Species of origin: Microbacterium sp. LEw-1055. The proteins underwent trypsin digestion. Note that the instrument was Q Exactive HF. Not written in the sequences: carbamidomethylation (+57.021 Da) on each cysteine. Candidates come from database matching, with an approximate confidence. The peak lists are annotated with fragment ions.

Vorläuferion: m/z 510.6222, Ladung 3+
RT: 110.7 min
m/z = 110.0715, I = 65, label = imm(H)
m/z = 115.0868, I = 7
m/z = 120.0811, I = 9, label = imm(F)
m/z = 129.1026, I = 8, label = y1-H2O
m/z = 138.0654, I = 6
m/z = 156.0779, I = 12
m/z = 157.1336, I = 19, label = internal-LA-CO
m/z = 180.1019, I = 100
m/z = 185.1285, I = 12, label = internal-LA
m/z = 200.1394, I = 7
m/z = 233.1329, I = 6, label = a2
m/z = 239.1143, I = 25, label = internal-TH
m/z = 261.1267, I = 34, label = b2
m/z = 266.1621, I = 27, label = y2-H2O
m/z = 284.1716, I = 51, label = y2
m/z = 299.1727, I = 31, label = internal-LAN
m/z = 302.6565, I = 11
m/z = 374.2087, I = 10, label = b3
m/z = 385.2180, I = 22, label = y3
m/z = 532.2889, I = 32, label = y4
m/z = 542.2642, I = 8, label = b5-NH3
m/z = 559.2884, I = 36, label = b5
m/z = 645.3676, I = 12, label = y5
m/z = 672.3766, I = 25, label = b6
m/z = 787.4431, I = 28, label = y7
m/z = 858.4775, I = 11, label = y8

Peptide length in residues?
The peptide has 14 residues.

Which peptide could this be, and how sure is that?
LM[+15.9949]LANLAAALFTHK
Match confidence: almost certain

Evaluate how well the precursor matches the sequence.
By calculation the m/z is 510.6218, which means an error of +0.8 ppm.

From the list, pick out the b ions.
b2, b3, b5 and b6.

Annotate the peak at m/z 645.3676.
m/z 645.3676 represents y5, namely the last 5 residues (LFTHK), charge 1+.

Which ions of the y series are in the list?
y2, y3, y4, y5, y7 and y8.